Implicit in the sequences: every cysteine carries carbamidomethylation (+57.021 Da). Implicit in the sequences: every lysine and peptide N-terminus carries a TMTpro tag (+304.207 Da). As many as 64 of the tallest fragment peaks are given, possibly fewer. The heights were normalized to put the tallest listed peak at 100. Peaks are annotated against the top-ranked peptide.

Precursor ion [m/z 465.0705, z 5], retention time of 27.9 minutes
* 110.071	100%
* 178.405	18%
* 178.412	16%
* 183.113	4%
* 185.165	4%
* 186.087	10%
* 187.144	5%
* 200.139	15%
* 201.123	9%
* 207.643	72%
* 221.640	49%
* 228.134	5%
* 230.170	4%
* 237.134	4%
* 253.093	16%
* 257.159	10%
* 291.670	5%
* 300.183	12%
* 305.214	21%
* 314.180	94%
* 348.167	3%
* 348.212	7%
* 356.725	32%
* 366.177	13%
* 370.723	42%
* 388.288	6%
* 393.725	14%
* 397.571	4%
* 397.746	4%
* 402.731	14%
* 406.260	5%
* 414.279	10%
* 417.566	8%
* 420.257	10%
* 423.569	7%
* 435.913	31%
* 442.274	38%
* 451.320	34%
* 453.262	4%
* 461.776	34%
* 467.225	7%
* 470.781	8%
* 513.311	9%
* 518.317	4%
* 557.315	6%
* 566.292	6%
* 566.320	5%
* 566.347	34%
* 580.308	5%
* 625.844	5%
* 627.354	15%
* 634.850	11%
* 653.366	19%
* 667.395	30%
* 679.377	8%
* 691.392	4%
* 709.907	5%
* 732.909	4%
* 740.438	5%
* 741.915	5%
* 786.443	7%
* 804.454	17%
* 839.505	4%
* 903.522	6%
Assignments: 451.320 y1 +K | 566.347 y2 +D | 667.395 y3 +T | 804.454 y4 +H | 402.731 y4^2 | 903.522 y5 +V | 566.320 y7^2 +DI | 634.850 y8^2 +H | 423.569 y8^3 | 691.392 y9^2 +L | 741.915 y10^2 +T | 442.274 b1 +H | 221.640 b1^2 | 513.311 b2 +A | 257.159 b2^2 | 627.354 b3 +N | 314.180 b3^2 | 740.438 b4 +I | 370.723 b4^2 | 839.505 b5 +V | 420.257 b5^2 | 470.781 b6^2 +T | 397.571 b8^3 +LH | 653.366 b9^2 +D | 435.913 b9^3 | 709.907 b10^2 +I | 786.443 y4-H2O | 393.725 y4-H2O^2 | 557.315 y7-H2O^2 | 625.844 y8-H2O^2 | 732.909 y10-H2O^2 | 461.776 b6-H2O^2 | 518.317 b7-H2O^2 | 414.279 a1 | 183.113 internal VT-H2O | 186.087 internal AN | 200.139 internal NI-CO | 201.123 internal VT | 228.134 internal NI | 237.134 internal VH | 253.093 internal HD | 366.177 internal LHD | 467.225 internal TLHD | 110.071 H immonium | 305.214 whole tag
Ranking:
  HANIVTLHDIVHTDK (high)
PTMs: only the fixed ones
Calculated mass: 2320.3149 Da
Error: +0.5 ppm
Backbone bonds with an ion: 14 of 14
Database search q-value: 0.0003
Neutral mass: 2320.316 Da

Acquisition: Sample species: Homo sapiens. Conditions of this sample: strain: HCT116; material: cell lysate; extract: soluble fraction after 48-58 °C heat gradient; multiplexed treatments: water control, O-acetyl-ADP-ribose, ADP-ribose, nicotinamide, NAD, AMP (1 mM each). Protein cleavage by trypsin. Measured on Orbitrap Fusion Lumos (HCD).